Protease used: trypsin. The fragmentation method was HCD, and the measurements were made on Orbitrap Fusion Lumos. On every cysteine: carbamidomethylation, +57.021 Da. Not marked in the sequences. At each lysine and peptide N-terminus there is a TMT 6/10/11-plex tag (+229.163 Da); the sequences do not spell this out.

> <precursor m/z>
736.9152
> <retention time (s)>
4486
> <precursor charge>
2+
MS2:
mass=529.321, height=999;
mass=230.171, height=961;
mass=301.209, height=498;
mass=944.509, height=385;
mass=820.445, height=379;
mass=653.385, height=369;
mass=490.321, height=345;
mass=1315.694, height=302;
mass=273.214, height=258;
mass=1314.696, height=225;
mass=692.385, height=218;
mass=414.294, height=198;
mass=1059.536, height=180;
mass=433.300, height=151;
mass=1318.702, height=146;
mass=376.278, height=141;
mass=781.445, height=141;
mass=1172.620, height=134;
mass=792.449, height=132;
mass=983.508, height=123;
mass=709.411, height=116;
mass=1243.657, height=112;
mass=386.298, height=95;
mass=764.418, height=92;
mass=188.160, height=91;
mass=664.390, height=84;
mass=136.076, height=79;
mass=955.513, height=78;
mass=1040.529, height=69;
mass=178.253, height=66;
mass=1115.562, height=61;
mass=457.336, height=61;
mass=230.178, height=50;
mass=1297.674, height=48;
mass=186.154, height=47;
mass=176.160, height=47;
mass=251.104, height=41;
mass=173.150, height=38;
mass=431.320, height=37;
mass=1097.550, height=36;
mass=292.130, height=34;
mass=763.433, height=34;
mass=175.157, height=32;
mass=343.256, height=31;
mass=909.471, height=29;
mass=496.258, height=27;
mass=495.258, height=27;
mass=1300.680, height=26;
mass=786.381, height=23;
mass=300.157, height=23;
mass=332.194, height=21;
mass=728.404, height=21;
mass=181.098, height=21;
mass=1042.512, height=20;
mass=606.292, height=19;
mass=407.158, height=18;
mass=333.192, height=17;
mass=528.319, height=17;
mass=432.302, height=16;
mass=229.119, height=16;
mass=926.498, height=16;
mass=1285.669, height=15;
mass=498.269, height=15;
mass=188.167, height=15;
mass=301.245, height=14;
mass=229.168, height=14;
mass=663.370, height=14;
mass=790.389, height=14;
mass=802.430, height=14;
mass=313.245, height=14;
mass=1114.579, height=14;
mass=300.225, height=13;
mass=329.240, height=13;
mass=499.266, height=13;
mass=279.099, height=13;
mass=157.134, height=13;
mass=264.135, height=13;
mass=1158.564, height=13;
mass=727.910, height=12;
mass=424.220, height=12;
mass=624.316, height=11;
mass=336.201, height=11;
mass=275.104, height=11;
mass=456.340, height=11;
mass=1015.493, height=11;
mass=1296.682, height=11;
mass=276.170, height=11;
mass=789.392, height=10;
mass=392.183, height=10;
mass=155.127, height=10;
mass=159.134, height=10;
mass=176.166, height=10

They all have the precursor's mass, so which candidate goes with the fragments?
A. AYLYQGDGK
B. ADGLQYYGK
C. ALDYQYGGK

C fits best.

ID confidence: high, 99%
What each peak is: 529.321: b3, 230.171: whole tag, 301.209: b1, 944.509: y6, 820.445: b5, 653.385: y4, 490.321: y3, 273.214: a1, 692.385: b4, 414.294: b2, 1059.536: y7, 433.300: y2, 376.278: y1, 781.445: y5, 1172.620: y8, 792.449: a5, 983.508: b6, 386.298: a2, 764.418: y5-NH3, 664.390: a4, 136.076: Imm-Y, 955.513: a6, 1040.529: b7, 251.104: internal DY-CO, 1097.550: b8, 292.130: internal YQ, 728.404: parent-NH3^2+, 1042.512: y7-NH3, 407.158: internal DYQ, 229.119: internal LD, 802.430: b5-H2O, 279.099: internal DY, 264.135: internal YQ-CO, 727.910: parent-H2O^2+, 392.183: internal LDY